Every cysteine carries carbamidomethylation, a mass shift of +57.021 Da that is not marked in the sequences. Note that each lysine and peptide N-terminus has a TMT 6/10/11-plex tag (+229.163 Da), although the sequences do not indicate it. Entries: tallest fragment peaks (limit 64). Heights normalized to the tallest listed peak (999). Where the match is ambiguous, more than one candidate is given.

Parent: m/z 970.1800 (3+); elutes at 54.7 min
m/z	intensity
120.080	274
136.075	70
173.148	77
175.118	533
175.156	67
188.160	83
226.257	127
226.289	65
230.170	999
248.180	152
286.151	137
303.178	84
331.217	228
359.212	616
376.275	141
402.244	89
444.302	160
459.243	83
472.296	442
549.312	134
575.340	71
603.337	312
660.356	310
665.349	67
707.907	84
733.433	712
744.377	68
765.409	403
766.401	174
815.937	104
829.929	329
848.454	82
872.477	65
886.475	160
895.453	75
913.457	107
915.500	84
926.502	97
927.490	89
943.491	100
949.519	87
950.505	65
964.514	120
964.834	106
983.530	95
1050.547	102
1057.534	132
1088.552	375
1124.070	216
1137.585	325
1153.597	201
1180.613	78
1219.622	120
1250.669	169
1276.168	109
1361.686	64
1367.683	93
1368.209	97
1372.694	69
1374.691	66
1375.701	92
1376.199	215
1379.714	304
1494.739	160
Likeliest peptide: ELMGPWNKDEISTTDAIFVQR
How sure: confident
Modified residues: only the fixed ones; Elemental formula: C124[13C]8H208N30[15N]2O39S; Calculated mass: 2907.5206 Da; Precursor error: -0.8 ppm; Taxon: Homo sapiens; Precursor neutral mass: 2907.518 Da
Fragment ions:
120.080	274	Imm-F
136.075	70	n/a
173.148	77	n/a
175.118	533	y1
175.156	67	n/a
188.160	83	n/a
226.257	127	n/a
226.289	65	n/a
230.170	999	whole tag
248.180	152	n/a
286.151	137	y2-NH3
303.178	84	y2
331.217	228	a1
359.212	616	b1
376.275	141	n/a
402.244	89	y3
444.302	160	a2
459.243	83	n/a
472.296	442	b2
549.312	134	y4
575.340	71	a3
603.337	312	b3
660.356	310	b4
665.349	67	n/a
707.907	84	n/a
733.433	712	y6
744.377	68	n/a
765.409	403	b9(2+)
766.401	174	n/a
815.937	104	n/a
829.929	329	b10(2+)
848.454	82	y7
872.477	65	n/a
886.475	160	b11(2+)
895.453	75	n/a
913.457	107	n/a
915.500	84	a6
926.502	97	y14(2+)
927.490	89	n/a
943.491	100	b6
949.519	87	n/a
950.505	65	n/a
964.514	120	n/a
964.834	106	n/a
983.530	95	y15(2+)
1050.547	102	y9
1057.534	132	b7
1088.552	375	b15(2+)
1124.070	216	b16(2+)
1137.585	325	y10
1153.597	201	y18(2+)
1180.613	78	b17(2+)
1219.622	120	n/a
1250.669	169	y11
1276.168	109	n/a
1361.686	64	n/a
1367.683	93	n/a
1368.209	97	n/a
1372.694	69	n/a
1374.691	66	n/a
1375.701	92	n/a
1376.199	215	n/a
1379.714	304	y12
1494.739	160	y13

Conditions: The sample was taken from Homo sapiens. Sample details: strain: SaOS-2; material: osteosarcoma cells; tmt mix: MST4 overexpression and empty vector control, three replicates each. Digested with trypsin. Which instrument and fragmentation? Orbitrap Fusion and HCD.